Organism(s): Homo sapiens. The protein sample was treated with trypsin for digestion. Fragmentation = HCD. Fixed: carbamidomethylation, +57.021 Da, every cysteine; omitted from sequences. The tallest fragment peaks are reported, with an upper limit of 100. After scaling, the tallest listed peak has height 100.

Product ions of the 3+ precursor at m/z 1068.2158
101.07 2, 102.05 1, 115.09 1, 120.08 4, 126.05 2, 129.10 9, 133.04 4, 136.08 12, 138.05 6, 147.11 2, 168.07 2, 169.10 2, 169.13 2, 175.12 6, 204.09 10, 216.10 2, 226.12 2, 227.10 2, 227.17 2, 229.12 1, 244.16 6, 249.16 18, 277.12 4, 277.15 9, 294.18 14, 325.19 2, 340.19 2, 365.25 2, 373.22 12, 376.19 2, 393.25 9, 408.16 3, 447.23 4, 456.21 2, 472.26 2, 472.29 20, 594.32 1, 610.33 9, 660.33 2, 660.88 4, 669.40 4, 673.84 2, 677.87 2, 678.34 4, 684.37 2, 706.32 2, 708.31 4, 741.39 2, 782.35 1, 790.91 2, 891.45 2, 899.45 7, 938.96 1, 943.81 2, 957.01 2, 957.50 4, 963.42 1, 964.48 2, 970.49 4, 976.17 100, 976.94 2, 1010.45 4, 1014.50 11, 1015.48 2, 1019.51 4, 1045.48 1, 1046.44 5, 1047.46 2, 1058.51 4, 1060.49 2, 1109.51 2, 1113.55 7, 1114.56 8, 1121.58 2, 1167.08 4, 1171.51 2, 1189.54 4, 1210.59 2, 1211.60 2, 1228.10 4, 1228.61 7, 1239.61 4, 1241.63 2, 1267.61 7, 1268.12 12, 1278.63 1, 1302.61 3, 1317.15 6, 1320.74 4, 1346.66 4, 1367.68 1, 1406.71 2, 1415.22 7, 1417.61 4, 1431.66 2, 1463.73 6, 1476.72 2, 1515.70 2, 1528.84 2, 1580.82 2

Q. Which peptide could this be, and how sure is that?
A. YLPPVVGGSPAEQVNNPELKVDASGPDVPTR
Confidence in the match: confident

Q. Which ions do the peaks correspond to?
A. 101.07: Q immonium, 102.05: E immonium, 136.08: Y immonium, 175.12: y1, 216.10: int ASG, 249.16: a2, 277.15: b2, 294.18: int PPV, 340.19: int PEL, 373.22: y3, 393.25: int PPVV, 472.29: y4, 669.40: b6, 677.87: y13²⁺, 684.37: y6, 741.39: y7, 790.91: y15²⁺, 899.45: y9, 943.81: y28³⁺, 976.17: y29³⁺, 1014.50: y10, 1113.55: y11, 1114.56: y11 13C, 1167.08: y22²⁺, 1210.59: y23²⁺, 1241.63: y12, 1267.61: y25²⁺, 1268.12: y25²⁺ 13C, 1278.63: b13-NH3, 1317.15: y26²⁺, 1406.71: b28-H2O²⁺, 1415.22: y28²⁺, 1463.73: y29²⁺, 1580.82: y15